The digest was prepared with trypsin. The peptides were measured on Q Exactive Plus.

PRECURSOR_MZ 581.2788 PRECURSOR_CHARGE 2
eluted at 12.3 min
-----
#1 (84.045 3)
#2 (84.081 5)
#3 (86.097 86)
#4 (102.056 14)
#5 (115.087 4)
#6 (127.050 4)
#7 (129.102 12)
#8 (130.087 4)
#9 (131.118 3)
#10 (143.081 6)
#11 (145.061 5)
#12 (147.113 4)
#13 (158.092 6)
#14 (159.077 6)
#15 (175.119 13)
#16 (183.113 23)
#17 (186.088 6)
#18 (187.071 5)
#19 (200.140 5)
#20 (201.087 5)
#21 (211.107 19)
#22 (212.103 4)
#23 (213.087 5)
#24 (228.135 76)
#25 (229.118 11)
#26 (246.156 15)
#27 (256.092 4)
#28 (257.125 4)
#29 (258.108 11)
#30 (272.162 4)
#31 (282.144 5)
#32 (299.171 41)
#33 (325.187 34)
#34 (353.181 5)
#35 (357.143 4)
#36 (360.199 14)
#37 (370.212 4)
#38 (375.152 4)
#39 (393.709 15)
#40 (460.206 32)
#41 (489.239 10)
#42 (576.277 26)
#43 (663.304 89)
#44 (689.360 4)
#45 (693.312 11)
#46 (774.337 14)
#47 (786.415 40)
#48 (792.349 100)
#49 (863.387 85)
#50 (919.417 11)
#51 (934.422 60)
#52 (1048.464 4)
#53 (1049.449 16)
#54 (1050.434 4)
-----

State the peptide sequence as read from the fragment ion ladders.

Precursor (2+) at m/z 581.2788: neutral mass 1160.543 Da.

y series, read from the C-terminus, starting from water plus a proton (19.018):
y1 175.119: +156.101 = R
y2 246.156: +71.037 = A
y3 360.199: +114.043 = N
y4 489.239: +129.040 = E
y5 576.277: +87.038 = S
y6 663.304: +87.027 = S
y7 792.349: +129.045 = E
y8 863.387: +71.038 = A
y9 934.422: +71.035 = A
y10 1048.464: +114.042 = N
Mass difference, last y ion to MH+: 113.09 = L/I

Stepping through the b ions from the N-terminus, beginning from a proton (1.007):
b2 228.135: +227.128 = a gap, perhaps A + R, or L/I + N, or Q + V
b3 299.171: +71.036 = A
b4 370.212: +71.041 = A

LNAAESSENAR is the matched peptide, and its calculated mass is 1160.542 Da. The ladders do not distinguish L from I.

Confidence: 99%
Assigned peaks: 792.349 is y7, 663.304 is y6, 86.097 is imm(L/I), 863.387 is y8, 228.135 is b2, 934.422 is y9, 299.171 is b3, 576.277 is y5, 211.107 is b2-NH3, 246.156 is y2, 102.056 is imm(E), 774.337 is y7-H2O, 360.199 is y3, 175.119 is y1, 489.239 is y4, 143.081 is internal AA, 158.092 is y1-NH3, 186.088 is internal NA, 282.144 is b3-NH3, 200.140 is a2, 353.181 is b4-NH3, 201.087 is internal AE, 375.152 is internal AESS, 1048.464 is y10, 115.087 is internal AA-CO, 257.125 is internal NAA, 370.212 is b4, 84.045 is imm(E-H2O)